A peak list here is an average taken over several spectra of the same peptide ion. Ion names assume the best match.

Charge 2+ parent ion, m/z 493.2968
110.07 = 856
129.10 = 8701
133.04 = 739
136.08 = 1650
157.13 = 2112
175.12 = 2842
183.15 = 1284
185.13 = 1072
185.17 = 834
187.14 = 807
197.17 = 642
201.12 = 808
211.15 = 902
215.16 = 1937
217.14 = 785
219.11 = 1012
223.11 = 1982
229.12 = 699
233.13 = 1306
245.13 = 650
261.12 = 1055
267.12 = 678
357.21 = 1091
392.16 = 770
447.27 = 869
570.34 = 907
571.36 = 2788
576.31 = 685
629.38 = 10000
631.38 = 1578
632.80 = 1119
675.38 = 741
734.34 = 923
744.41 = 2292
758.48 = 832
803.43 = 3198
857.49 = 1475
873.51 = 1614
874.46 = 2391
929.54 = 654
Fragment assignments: {"y5": 629.38, "y1": 175.12, "y6": 744.41, "y7": 857.49, "b3": 357.21}
Proposed peptides:
1. KLDPIIMR, probability 99%
Modified residues: none
Theoretical neutral mass: 984.5790 Da
Bond coverage: 4 of 7
Residues whose order the peaks leave open: P4-M7

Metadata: Sample origin: Escherichia coli. Fragmentation was carried out by HCD.